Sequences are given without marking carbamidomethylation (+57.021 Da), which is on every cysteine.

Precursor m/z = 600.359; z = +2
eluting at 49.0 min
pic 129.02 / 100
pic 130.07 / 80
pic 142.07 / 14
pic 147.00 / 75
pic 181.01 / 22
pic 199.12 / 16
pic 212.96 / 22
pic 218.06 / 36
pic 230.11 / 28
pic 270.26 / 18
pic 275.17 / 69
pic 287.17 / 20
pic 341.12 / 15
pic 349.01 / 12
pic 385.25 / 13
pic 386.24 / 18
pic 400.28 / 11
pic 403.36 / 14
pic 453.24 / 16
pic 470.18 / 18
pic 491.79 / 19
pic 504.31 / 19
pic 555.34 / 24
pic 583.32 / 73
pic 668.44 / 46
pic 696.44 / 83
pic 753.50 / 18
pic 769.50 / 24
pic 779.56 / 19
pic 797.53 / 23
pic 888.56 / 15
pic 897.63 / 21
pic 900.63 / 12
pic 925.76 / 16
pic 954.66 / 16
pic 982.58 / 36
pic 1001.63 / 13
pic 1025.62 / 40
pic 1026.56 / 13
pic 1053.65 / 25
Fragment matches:
129.02,y1-H2O
147.00,y1
199.12,b1
218.06,y2
275.17,y3
385.25,a3 or y4-H2O
386.24,y4-NH3
403.36,y4
453.24,b4-NH3
470.18,b4
491.79,b9^2+
504.31,y5
555.34,a5
583.32,b5
696.44,b6
769.50,y8-H2O or a7
779.56,b7-H2O
797.53,b7
888.56,y9
982.58,b9
1001.63,y10
1053.65,b10
Proposed peptide: (ac)-RITGIITQGAK
P(correct): 85%
Mods: acetylation on the N-terminus
Calculated monoisotopic mass: 1198.7034 Da
Bond coverage: 9 of 10
From protein: Milk fat globule EGF and factor V/VIII domain-containing b (mfge8b, A0A2R8QFX4)
Location: 388-398
Taxon: Danio rerio
Measured neutral mass: 1198.703 Da
Stretches of unproven order: T3-G4

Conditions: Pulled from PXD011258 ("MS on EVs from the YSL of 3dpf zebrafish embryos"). Origin (species): Danio rerio. Embryos dissociated with collagenase I; exosomes isolated from supernatant by ultracentrifugation; GFP-trap enrichment; nanoLC C18 100 min gradient on Orbitrap Fusion, HCD with ion trap MS2. enzyme=trypsin. Setup: LTQ Orbitrap, HCD. Fragment tolerance: 0.5 m/z.